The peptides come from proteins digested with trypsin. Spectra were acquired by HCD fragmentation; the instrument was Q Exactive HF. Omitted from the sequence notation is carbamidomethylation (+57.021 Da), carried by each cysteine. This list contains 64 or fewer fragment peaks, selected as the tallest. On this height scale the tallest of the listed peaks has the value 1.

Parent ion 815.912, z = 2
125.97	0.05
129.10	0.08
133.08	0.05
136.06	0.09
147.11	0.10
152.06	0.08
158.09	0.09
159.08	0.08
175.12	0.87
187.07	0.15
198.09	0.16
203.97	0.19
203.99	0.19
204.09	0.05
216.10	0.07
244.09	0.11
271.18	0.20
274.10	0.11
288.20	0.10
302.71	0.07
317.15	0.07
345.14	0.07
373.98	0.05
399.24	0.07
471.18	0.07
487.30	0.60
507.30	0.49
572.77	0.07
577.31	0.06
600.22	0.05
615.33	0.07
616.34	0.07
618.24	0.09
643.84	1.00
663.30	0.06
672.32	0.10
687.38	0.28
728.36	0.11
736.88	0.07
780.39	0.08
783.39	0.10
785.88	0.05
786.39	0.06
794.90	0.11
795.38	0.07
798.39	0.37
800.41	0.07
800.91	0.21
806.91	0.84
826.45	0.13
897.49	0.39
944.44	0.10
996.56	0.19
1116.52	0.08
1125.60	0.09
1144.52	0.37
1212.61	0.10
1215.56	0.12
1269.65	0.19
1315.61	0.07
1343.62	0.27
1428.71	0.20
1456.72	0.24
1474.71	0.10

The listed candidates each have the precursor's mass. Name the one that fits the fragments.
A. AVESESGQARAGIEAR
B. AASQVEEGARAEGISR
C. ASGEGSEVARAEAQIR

ASGEGSEVARAEAQIR (C). Matches among the b and y ions: 4 for A, 3 for B and 21 for C.

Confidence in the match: very high
Matched peaks: 175.12 y1, 288.20 y2, 487.30 y4, 616.34 y5, 687.38 y6, 507.30 y9^2+, 615.33 y11^2+, 643.84 y12^2+, 736.88 y14^2+, 780.39 y15^2+, 159.08 b2, 216.10 b3, 345.14 b4, 618.24 b7, 944.44 b10, 1144.52 b12, 572.77 b12^2+, 1215.56 b13, 1343.62 b14, 672.32 b14^2+, 1456.72 b15, 158.09 y1-NH3, 271.18 y2-NH3, 399.24 y3-NH3, 826.45 y7-NH3, 897.49 y8-NH3, 996.56 y9-NH3, 1125.60 y10-NH3, 1269.65 y12-NH3, 728.36 y14-NH3^2+, 198.09 b3-H2O, 471.18 b6-H2O, 600.22 b7-H2O, 317.15 a4, 1116.52 a12, 1428.71 a15, 806.91 parent-H2O^2+, 187.07 internal GE, 244.09 internal GEG, 274.10 internal SGE